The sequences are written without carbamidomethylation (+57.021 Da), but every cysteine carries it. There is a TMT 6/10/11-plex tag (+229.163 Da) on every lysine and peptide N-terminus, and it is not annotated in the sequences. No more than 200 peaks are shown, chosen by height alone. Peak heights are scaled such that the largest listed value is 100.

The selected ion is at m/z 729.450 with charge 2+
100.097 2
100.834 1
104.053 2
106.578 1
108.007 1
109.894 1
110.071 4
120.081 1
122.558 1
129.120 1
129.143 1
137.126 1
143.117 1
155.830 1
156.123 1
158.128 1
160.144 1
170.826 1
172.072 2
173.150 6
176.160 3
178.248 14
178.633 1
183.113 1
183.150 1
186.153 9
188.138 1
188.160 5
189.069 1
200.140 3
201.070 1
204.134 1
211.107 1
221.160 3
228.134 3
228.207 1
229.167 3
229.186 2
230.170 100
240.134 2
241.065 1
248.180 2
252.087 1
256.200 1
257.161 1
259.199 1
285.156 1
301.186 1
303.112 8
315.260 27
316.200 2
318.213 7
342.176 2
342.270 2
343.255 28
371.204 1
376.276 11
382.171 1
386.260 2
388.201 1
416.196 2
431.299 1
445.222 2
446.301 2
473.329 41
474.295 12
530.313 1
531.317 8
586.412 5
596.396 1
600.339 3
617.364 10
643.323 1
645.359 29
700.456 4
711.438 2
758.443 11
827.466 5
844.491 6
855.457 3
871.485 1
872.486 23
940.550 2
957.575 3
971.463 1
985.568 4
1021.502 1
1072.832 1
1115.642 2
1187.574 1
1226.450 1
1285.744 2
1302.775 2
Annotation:
* 104.053 = imm. M
* 129.143 = tag reporter
* 172.072 = internal GN
* 189.069 = internal MG
* 200.140 = internal NL-CO
* 228.134 = internal NL
* 230.170 = intact tag
* 285.156 = internal GNL
* 303.112 = internal MGN
* 315.260 = a1
* 342.176 = internal NLN
* 343.255 = b1
* 376.276 = y1
* 416.196 = internal MGNL
* 446.301 = a2
* 473.329 = y2
* 474.295 = b2
* 531.317 = b3
* 586.412 = y3
* 617.364 = a4
* 645.359 = b4
* 700.456 = y4
* 758.443 = b5
* 844.491 = a6
* 855.457 = b6-NH3
* 872.486 = b6
* 957.575 = a7
* 985.568 = b7
* 1115.642 = y8
Leading candidate: IMGNLNLPK (99%)
Modified residues: only the fixed ones; Chemical formula: C60[13C]8H118N14[15N]2O16S; Calculated mass: 1456.8842 Da; Cleavages seen: 8 of 8; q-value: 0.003; Protein: Persulfide dioxygenase ETHE1, mitochondrial (ETHE1, O95571)

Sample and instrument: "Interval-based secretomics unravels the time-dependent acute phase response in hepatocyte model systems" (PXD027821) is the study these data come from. The sample under study is from Homo sapiens. Recorded for this sample: material: secretome (cell culture supernatant). The protease used was trypsin. MS/MS acquired on Q Exactive.